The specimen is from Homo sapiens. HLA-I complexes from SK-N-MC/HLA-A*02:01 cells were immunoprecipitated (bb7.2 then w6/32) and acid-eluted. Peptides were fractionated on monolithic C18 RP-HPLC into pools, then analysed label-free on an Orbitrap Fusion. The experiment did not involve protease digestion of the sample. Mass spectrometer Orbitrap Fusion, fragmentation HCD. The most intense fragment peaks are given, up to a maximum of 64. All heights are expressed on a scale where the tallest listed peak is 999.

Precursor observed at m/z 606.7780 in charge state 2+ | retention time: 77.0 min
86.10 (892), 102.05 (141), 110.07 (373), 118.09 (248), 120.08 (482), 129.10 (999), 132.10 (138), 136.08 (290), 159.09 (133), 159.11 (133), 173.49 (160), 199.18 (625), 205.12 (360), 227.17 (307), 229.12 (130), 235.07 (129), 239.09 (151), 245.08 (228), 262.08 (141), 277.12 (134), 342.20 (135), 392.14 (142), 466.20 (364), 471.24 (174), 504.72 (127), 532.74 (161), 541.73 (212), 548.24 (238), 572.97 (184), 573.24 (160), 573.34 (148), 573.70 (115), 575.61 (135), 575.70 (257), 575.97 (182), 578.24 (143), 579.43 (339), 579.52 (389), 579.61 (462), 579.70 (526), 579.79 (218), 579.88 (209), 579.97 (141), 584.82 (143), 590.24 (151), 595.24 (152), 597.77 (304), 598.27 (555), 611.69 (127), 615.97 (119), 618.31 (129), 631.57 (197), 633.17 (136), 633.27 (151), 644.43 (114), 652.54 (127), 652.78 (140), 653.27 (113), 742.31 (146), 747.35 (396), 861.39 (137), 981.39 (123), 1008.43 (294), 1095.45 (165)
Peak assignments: 118.09 is y1; 205.12 is y2; 466.20 is y4; 595.24 is y5; 742.31 is y6; 227.17 is b2; 342.20 is b3; 471.24 is b4; 618.31 is b5; 747.35 is b6; 861.39 is b7; 1008.43 is b8; 1095.45 is b9; 199.18 is a2; 597.77 is precursor-H2O++; 392.14 is internal-DEF; 86.10 is Imm-L/I; 102.05 is Imm-E; 120.08 is Imm-F
Interpretation: LLDEFENM[Oxidation]SV, confident, 99%
Mods: oxidation on M8; Formula: C52H81N11O20S; Theoretical neutral mass: 1211.5380 Da; Explained intensity: 37%; Bond coverage: 8 of 9; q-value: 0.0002; Neutral mass: 1211.541 Da